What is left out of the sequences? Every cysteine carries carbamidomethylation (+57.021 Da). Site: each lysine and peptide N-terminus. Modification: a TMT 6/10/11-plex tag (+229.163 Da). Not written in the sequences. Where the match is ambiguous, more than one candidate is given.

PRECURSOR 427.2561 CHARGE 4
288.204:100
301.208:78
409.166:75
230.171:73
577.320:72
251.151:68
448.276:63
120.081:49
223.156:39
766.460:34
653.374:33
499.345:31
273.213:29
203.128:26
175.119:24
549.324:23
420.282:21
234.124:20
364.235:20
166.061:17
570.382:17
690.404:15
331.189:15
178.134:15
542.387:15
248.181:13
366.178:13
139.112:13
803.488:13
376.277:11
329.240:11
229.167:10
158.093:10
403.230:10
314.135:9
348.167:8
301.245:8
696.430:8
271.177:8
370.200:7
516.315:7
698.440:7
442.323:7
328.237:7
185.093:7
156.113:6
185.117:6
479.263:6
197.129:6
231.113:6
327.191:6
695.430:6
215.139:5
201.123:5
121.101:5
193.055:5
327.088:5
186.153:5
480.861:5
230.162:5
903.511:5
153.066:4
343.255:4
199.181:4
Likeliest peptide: AFEILHLHLDLR 99%
Elemental formula: C77[13C]4H129N20[15N]O19; Intensity explained: 65%; Backbone bonds with an ion: 11 of 11; Species: Mus musculus; Residues the ladder does not order: none
What each peak is: 175.119 (y1); 288.204 (y2); 403.230 (y3); 516.315 (y4); 653.374 (y5); 327.191 (y5++); 766.460 (y6); 903.511 (y7); 301.208 (b1); 448.276 (b2); 577.320 (b3); 690.404 (b4); 803.488 (b5); 158.093 (y1-NH3); 271.177 (y2-NH3); 273.213 (a1); 420.282 (a2); 549.324 (a3); 223.156 (int. LH-CO); 251.151 (int. LH); 364.235 (int. ILH); 366.178 (int. HLD); 479.263 (int. LHLD); 120.081 (imm F); 230.171 (whole tag)

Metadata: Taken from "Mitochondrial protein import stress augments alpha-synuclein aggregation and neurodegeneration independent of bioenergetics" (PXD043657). Organism: Mus musculus. Digest: trypsin. Measurements were performed with Orbitrap Fusion Lumos as the instrument.